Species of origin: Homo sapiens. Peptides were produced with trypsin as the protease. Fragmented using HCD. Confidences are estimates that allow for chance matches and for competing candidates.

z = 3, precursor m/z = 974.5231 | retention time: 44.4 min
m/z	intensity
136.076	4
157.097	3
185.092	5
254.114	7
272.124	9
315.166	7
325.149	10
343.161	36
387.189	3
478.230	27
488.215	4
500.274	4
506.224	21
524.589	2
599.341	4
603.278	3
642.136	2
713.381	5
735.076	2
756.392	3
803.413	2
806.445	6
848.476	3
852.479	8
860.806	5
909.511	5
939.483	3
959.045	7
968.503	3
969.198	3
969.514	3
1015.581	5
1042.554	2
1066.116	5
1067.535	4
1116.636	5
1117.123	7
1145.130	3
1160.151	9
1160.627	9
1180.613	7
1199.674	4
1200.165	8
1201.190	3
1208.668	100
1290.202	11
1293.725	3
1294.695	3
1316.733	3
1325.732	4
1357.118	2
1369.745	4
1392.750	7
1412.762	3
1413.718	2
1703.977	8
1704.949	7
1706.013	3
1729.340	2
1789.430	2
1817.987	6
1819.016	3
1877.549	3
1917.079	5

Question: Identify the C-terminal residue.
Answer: K, lysine.

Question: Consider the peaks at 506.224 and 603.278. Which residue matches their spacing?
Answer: The spacing of 97.054 matches proline (P), whose residue mass is 97.053.

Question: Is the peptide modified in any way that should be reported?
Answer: No, none to report.

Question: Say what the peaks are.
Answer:
136.076  Y immonium
157.097  a2
185.092  b2
254.114  b3-H2O
272.124  b3
315.166  a4
325.149  b4-H2O
343.161  b4
387.189  internal PSTT
478.230  a5
488.215  b5-H2O
500.274  internal PSTTI
506.224  b5
599.341  internal PSTTIV
603.278  b6
852.479  y14++
909.511  y15++
939.483  y7
959.045  y16++
968.503  prec-H2O+++
1015.581  y17++
1066.116  y18++
1067.535  y8
1116.636  y19++
1160.151  y20++
1180.613  y9
1199.674  y21-H2O++
1200.165  y21-NH3++
1208.668  y21++
1290.202  y22++
1293.725  y10
1316.733  y23-H2O++
1325.732  y23++
1392.750  y11
1412.762  y25++
1703.977  y14
1817.987  y15
1917.079  y16

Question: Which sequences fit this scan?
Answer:
1) PSSAYPSTTIVNPTIVLLQHNREQQK | confident